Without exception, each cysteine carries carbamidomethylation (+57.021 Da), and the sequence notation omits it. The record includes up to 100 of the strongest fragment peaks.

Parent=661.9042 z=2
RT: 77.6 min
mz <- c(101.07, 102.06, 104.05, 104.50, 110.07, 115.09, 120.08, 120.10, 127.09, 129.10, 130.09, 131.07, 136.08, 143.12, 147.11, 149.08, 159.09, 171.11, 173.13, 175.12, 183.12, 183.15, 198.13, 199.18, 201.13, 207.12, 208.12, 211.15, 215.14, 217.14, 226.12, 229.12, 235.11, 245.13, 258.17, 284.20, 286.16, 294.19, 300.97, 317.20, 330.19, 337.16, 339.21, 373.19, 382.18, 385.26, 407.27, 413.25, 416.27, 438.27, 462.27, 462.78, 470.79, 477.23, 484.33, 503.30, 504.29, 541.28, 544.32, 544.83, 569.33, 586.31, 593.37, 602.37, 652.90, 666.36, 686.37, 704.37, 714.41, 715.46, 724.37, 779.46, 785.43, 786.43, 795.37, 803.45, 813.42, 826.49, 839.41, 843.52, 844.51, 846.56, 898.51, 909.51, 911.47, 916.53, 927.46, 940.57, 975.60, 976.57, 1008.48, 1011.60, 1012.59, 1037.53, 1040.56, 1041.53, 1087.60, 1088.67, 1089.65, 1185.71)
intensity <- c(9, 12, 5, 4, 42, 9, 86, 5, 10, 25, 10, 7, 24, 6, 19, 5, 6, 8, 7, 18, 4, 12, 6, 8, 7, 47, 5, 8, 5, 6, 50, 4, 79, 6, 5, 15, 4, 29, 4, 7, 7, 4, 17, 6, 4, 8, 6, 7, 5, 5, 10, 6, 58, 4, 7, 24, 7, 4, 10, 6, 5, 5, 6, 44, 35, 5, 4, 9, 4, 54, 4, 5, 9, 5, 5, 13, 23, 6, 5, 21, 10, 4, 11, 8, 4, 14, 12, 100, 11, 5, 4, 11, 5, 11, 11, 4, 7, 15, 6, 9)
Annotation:
* 147.11 = y1
* 294.19 = y2
* 407.27 = y3
* 846.56 = y8
* 975.60 = y9
* 1088.67 = y10
* 1185.71 = y11
* 593.37 = y11 2+
* 704.37 = b7
* 803.45 = b8
* 916.53 = b9
* 129.10 = y1-H2O
* 130.09 = y1-NH3
* 330.19 = b3-H2O
* 686.37 = b7-H2O
* 785.43 = b8-H2O
* 898.51 = b9-H2O
* 1011.60 = b10-H2O
* 652.90 = parent-H2O 2+
* 102.06 = Imm-E
* 110.07 = Imm-H
* 120.08 = Imm-F
Top candidate: HPLEGAVVIIFK (confidence 99%)
Modified residues: none
Formula: C64H103N15O15
Matched intensity: 28%
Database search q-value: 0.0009
Organism: Homo sapiens
Termini: one end was not made by the enzyme
Order taken from the database: G5-V7

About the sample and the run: The sample analysed here came from Homo sapiens. Conditions of this sample: strain: HK-2; material: cells; treatment: sodium oxalate. Cleaved with trypsin. Mass spectrometer: Q Exactive. Fragmentation method: HCD.